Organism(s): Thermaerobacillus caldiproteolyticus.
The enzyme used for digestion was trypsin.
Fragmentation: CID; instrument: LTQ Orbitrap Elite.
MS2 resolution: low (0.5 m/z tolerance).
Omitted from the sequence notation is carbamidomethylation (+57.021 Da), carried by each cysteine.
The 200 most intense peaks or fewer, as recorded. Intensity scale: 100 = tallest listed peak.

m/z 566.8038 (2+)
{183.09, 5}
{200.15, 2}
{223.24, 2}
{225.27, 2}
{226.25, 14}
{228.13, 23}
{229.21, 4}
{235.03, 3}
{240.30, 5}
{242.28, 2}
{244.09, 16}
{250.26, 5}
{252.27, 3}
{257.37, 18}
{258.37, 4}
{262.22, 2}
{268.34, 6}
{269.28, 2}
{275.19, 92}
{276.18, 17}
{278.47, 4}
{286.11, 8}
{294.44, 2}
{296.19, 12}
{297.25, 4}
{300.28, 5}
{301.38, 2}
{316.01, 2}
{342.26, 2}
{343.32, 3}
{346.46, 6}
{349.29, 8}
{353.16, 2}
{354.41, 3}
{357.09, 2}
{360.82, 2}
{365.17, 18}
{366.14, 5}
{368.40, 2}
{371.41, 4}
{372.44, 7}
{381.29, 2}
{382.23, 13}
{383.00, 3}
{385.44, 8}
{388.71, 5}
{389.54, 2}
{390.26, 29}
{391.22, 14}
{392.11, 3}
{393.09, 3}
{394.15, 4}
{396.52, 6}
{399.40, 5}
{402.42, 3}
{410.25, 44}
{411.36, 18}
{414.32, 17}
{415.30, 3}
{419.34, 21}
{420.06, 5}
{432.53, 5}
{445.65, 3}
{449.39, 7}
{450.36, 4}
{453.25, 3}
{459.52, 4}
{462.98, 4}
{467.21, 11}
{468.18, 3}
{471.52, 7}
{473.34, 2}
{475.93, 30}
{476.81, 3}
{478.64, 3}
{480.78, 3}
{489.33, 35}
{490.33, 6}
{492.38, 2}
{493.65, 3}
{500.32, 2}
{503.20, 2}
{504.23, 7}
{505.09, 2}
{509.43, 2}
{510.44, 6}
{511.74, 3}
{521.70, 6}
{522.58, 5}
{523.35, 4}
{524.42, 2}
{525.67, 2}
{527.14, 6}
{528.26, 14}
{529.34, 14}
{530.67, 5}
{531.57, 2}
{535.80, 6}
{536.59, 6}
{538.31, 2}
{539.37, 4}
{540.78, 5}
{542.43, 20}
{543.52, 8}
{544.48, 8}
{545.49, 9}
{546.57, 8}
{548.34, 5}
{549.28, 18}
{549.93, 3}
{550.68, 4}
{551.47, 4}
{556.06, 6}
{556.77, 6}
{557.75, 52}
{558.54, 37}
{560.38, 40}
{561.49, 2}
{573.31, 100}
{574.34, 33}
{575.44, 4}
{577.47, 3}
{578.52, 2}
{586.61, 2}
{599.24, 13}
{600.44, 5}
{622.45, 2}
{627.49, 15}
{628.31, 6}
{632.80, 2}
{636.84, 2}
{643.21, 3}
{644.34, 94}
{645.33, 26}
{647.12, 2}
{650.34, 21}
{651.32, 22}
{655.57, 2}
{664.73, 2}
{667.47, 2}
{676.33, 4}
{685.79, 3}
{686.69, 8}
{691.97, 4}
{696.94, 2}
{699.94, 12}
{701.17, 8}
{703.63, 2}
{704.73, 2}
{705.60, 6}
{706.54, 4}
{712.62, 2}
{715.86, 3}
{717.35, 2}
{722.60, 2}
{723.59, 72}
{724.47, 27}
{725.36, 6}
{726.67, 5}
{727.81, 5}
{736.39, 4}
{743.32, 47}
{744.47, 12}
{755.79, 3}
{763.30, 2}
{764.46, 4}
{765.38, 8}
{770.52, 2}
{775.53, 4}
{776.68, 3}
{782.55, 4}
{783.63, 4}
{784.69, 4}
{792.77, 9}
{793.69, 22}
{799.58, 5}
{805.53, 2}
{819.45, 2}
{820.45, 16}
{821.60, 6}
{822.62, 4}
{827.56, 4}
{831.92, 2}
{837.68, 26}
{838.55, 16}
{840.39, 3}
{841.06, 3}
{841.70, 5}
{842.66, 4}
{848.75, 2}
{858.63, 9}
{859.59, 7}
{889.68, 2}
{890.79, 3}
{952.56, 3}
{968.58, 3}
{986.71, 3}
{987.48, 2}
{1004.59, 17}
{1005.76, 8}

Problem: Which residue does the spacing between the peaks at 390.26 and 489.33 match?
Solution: Peak-to-peak difference 99.07; matches valine (V), residue mass 99.07.

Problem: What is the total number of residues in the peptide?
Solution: A total of 10 residues.

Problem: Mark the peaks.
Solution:
- y(2)+, 275.19
- y(3)+, 390.26
- y(4)+, 489.33
- y(5)+, 560.38
- y(6)+, 723.59
- y(7)++, 419.34
- y(8)++, 475.93
- b(2)+, 183.09
- b(3)+, 296.19
- b(4)+, 410.25
- b(5)+, 573.31
- b(6)+, 644.34
- b(7)+, 743.32
- y(7)-H2O+, 819.45
- y(7)-NH3+, 820.45
- y(9)-NH3+, 1004.59
- b(8)-H2O+, 840.39
- a(4)+, 382.23
- parent-H2O++, 557.75
- y(4)+ isotope, 490.33
- y(5)+ isotope, 561.49
- b(5)+ isotope, 574.34
- b(6)+ isotope, 645.33
- y(6)+ isotope, 724.47
- b(7)+ isotope, 744.47
- y(7)-NH3+ isotope, 821.60
- y(9)-NH3+ isotope, 1005.76

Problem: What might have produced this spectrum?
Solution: [Gln->pyro-Glu]-QALNYAVDKK, near certain

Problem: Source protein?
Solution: Peptide/nickel transport system substrate-binding protein (HNR31_003347, A0A7V9Z9G4), residues 309 to 318.

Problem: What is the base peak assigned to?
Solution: The m/z 573.31 peak is b(5)+, meaning the first 5 residues (QALNY), charge 1+.

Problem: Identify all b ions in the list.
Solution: b2, b3, b4, b5, b6 and b7.